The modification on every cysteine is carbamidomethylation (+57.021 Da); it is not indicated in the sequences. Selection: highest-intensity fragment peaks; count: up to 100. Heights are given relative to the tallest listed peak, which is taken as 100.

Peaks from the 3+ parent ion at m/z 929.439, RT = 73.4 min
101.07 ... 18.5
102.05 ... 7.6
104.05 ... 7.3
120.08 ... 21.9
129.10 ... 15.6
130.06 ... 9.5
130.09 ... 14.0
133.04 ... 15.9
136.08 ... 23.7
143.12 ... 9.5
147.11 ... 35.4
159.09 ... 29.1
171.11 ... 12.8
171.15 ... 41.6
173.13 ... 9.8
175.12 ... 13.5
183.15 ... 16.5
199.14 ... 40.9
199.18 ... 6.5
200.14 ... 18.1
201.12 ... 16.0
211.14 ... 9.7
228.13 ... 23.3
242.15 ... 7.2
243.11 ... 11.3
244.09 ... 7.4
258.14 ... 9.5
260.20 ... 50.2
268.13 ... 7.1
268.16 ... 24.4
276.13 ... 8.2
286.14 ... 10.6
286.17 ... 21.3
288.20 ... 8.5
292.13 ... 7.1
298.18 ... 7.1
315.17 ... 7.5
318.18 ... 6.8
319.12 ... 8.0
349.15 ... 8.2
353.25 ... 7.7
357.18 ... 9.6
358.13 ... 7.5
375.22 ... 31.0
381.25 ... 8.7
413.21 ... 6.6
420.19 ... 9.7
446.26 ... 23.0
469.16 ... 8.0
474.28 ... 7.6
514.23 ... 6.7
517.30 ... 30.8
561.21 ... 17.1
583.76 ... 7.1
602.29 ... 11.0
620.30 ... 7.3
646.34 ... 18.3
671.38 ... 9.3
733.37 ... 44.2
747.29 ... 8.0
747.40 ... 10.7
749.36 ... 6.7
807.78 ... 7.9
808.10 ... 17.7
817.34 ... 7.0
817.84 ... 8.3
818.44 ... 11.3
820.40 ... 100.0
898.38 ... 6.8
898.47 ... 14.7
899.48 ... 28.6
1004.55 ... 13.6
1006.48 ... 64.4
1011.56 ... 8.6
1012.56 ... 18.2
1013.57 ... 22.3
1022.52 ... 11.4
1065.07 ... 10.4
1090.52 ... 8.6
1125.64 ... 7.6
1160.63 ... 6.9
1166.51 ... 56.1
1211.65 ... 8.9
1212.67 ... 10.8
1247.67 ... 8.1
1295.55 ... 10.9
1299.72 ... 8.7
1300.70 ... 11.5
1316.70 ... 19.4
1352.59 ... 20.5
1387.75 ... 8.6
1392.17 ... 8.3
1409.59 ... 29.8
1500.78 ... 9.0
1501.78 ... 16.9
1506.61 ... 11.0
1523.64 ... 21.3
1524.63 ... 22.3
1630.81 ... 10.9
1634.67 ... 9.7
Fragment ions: [(147.11, "y_1"), (260.20, "y_2"), (375.22, "y_3"), (446.26, "y_4"), (517.30, "y_5"), (646.34, "y_6"), (733.37, "y_7"), (820.40, "y_8"), (1006.48, "y_9"), (1166.51, "y_10"), (583.76, "y_10²⁺"), (1295.55, "y_11"), (1409.59, "y_13"), (1523.64, "y_14"), (199.14, "b_2"), (286.17, "b_3"), (747.40, "b_7"), (818.44, "b_8"), (1022.52, "b_10"), (129.10, "y_1-H2O"), (130.09, "y_1-NH3"), (1506.61, "y_14-NH3"), (1634.67, "y_15-NH3"), (817.34, "y_15-H2O²⁺"), (817.84, "y_15-NH3²⁺"), (268.16, "b_3-H2O"), (381.25, "b_4-H2O"), (171.15, "a_2"), (143.12, "internal LG-CO"), (171.11, "internal LG"), (173.13, "internal SL-CO"), (201.12, "internal SL"), (242.15, "internal LQ"), (243.11, "internal QN"), (244.09, "internal GGE"), (258.14, "internal SLG"), (276.13, "internal AFG"), (292.13, "internal YQ"), (318.18, "internal FGL"), (349.15, "internal GYQ"), (358.13, "internal NGGE"), (413.21, "internal GLQN"), (420.19, "internal GYQA"), (101.07, "imm. Q"), (102.05, "imm. E"), (120.08, "imm. F"), (133.04, "imm. C(cam)"), (136.08, "imm. Y"), (159.09, "imm. W"), (1524.63, "y_14+i")]
Interpretation: VVSLGYQAFGLQNGGECWSSEAADIK - almost certain, 99%
Elemental formula: C122H184N32O41S; Backbone bonds with an ion: 18 of 25; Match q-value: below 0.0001

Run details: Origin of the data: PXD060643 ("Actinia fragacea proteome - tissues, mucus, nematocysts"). The sample was prepared from Actinia fragacea. Recorded for this sample: material: nematocysts; extract: SDT buffer protein extract, trypsin digest. Proteolysis: trypsin. The mass spectrometer was Q Exactive HF.